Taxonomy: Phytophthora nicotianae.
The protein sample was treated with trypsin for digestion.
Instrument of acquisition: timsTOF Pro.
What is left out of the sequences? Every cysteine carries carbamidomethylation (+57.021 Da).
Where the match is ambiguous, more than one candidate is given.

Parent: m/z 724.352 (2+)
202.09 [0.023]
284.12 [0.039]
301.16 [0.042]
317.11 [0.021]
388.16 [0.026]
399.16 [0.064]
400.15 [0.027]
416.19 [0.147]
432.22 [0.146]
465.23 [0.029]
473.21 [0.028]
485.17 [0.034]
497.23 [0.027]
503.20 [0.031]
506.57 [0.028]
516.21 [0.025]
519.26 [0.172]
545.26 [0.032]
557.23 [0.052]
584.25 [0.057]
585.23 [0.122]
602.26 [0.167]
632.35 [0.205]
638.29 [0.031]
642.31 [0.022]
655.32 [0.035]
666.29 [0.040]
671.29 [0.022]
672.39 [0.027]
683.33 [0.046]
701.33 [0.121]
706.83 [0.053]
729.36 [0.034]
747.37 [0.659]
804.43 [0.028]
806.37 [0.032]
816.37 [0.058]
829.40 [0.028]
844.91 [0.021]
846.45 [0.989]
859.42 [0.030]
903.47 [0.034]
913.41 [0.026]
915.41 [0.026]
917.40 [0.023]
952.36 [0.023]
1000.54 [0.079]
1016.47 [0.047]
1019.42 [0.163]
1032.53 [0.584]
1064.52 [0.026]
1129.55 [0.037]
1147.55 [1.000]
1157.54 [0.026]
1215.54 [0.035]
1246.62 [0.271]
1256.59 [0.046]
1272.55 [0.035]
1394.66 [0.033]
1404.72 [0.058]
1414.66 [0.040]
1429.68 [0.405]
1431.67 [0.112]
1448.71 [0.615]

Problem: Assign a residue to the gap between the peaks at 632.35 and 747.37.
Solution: The gap equals 115.02 and corresponds to aspartate (D), which has a residue mass of 115.03.

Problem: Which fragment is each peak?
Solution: 284.12 b3-NH3; 399.16 b4-NH3; 519.26 y5; 584.25 b5-H2O; 585.23 b5-NH3; 602.26 b5; 632.35 y6; 701.33 b6; 729.36 y7-H2O; 747.37 y7; 816.37 b7; 846.45 y8; 1016.47 b9; 1032.53 y9; 1129.55 y10-H2O; 1147.55 y10; 1246.62 y11

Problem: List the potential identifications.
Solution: SNVDWVDLSGPMK (99%)

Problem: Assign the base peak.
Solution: The ion y10 accounts for m/z 1147.55: the last 10 residues (DWVDLSGPMK), charge 1+.

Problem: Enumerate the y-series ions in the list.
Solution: y5, y6, y7, y8, y9, y10 and y11.

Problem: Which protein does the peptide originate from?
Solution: Cortactin-binding protein 2 (AM588_10001853, A0A0W8CQL9), residues 661 to 673 (not unique: other genes encoding it, 3).